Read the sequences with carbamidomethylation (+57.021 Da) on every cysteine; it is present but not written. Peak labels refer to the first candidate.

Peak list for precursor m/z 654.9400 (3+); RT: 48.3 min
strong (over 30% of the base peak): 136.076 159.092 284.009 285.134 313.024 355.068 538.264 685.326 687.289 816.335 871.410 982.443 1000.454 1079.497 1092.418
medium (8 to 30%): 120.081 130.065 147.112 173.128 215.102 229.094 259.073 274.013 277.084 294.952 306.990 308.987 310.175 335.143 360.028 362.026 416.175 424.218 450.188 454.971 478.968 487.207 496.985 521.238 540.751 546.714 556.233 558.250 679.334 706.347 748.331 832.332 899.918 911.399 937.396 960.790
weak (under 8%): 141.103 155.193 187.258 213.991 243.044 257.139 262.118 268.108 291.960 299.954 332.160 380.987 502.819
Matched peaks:
871.410  y6
685.326  y5
159.092  W immonium
538.264  y4
285.134  b2
816.335  b7
687.289  b6
1092.418  b9
1000.454  y7
136.076  Y immonium
982.443  y7-H2O
521.238  y4-NH3
277.084  int. EM(+15.99)
120.081  F immonium
416.175  b3
310.175  y2
558.250  b5
487.207  b4
424.218  y3
259.073  int. EM(+15.99)-H2O
147.112  y1
335.143  b6-H2O++
229.094  int. NN
546.714  b9++
262.118  int. FN
257.139  a2
Ranking: {"FHMAAEEM(+15.99)EWFNNYK": 0.90}
Modifications: oxidation on M8; Molecular formula: C89H119N21O26S2; Theoretical neutral mass: 1961.8077 Da; Error: -4.8 ppm; Explained intensity: 60%; Cleavages seen: 13 of 14; Protein match: DNA replication complex GINS protein PSF1 (GINS1, Q14691)

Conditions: The specimen is from Homo sapiens. The protease used was trypsin. Precursor fragmentation: HCD.